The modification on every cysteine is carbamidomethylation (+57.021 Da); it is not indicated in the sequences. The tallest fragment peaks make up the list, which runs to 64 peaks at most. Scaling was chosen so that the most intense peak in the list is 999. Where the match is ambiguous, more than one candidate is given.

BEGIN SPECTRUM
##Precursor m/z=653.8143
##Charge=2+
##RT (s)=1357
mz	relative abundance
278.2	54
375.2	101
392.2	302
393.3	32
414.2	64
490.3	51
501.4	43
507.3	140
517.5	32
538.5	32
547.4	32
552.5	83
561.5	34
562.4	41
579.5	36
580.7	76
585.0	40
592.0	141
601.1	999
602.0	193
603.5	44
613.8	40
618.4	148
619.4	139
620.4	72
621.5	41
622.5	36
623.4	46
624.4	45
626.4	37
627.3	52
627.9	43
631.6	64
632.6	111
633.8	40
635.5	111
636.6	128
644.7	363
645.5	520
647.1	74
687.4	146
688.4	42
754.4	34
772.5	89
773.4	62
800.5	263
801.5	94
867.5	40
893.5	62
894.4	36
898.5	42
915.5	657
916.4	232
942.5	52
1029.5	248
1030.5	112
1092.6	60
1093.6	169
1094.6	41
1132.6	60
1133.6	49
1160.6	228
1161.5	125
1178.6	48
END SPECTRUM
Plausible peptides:
1. RQESWIDNMK, probability 65%
2. RQESWLDNMK, probability 35%
Leucine and isoleucine cannot be told apart here.
Observed mass: 1305.614 Da
Assigned peaks, taking the likeliest candidate: y2 278.2, y3-NH3 375.2, y3 392.2, y3 13C 393.3, b3 414.2, y4-NH3 490.3, b4 501.4, y4 507.3, p-H2O^2+ 644.7, b5 687.4, b5 13C 688.4, a6 772.5, b6 800.5, b6 13C 801.5, y7 893.5, y7 13C 894.4, b7-NH3 898.5, b7 915.5, b7 13C 916.4, b8 1029.5, b8 13C 1030.5, b9 1160.6, b9 13C 1161.5

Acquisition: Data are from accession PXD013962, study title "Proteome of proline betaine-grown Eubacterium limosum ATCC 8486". Sample: Eubacterium limosum. Conditions of this sample: strain: ATCC 8486; material: cells; medium: defined medium with 50 mM proline betaine; treatment: growth substrate proline betaine. Protease: trypsin. Which instrument? Orbitrap Fusion. MS2 resolution: low (0.5 m/z tolerance).